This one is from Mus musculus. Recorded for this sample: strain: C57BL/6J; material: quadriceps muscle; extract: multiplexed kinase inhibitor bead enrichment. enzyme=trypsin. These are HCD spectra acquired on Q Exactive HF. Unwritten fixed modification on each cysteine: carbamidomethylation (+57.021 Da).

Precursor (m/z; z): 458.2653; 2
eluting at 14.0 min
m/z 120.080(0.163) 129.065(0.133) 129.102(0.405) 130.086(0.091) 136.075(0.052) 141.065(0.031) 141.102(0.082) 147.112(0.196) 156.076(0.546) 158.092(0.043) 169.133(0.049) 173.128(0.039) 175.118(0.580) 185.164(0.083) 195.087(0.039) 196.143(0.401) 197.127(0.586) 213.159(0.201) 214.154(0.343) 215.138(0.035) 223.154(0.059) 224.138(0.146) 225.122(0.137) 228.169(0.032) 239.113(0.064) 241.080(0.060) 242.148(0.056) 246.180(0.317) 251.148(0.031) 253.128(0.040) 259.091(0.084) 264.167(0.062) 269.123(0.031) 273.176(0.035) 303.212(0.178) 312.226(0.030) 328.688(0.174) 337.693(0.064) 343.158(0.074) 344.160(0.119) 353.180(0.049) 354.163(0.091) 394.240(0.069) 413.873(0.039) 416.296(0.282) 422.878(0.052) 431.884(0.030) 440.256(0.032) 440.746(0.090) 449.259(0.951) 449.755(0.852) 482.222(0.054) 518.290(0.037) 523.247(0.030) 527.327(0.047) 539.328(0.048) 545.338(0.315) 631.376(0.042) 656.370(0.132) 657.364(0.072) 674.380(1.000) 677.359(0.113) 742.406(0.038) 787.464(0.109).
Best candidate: QIEELKR, probability 50%; or QLEELKR, probability 50%
Measured neutral mass: 914.516 Da
Matched peaks (top candidate):
m/z 175.118: y1
m/z 303.212: y2
m/z 416.296: y3
m/z 545.338: y4
m/z 273.176: y4(2+)
m/z 674.380: y5
m/z 337.693: y5(2+)
m/z 787.464: y6
m/z 394.240: y6(2+)
m/z 242.148: b2
m/z 158.092: y1-NH3
m/z 527.327: y4-H2O
m/z 264.167: y4-H2O(2+)
m/z 656.370: y5-H2O
m/z 328.688: y5-H2O(2+)
m/z 224.138: b2-H2O
m/z 225.122: b2-NH3
m/z 353.180: b3-H2O
m/z 354.163: b3-NH3
m/z 482.222: b4-H2O
m/z 214.154: a2
m/z 449.259: precursor-H2O(2+)
m/z 449.755: precursor-NH3(2+)
m/z 241.080: internal EE-H2O
m/z 259.091: internal EE